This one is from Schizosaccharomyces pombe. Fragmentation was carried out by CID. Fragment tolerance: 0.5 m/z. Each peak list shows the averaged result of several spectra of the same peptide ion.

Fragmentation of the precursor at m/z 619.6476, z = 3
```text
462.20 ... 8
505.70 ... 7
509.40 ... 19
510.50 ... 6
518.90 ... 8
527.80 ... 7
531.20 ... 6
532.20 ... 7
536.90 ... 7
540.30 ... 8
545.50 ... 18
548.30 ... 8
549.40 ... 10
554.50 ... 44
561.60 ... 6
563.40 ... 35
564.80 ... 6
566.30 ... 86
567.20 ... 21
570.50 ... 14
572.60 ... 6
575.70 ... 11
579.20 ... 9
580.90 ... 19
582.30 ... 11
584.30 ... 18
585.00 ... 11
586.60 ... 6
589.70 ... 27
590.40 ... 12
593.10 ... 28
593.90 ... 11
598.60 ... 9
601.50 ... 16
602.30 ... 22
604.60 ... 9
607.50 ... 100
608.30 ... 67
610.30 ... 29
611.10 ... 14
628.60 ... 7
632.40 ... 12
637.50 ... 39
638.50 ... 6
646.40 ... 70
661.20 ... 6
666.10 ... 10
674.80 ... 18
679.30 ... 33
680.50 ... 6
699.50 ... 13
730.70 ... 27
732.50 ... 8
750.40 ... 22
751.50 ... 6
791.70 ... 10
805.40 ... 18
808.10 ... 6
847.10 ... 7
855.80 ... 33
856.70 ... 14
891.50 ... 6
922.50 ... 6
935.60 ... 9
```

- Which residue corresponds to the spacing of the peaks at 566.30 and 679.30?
  That is a gap of 113.00, so it matches leucine or isoleucine (L/I) (residue mass 113.08).

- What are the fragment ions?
  y4 at 509.40, y4 isotope at 510.50, b11^2+ at 518.90, y5-18 at 548.30, b12^2+ at 554.50, y5 at 566.30, b15^2+ at 674.80, y6 at 679.30, y7 at 750.40, y7 isotope at 751.50, b17^2+ at 805.40, b18^2+ at 855.80, b10 at 922.50, y9 at 935.60

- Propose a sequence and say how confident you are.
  {"SHTVAAQGGINAALGNM[+15.9949]TK": "firm"}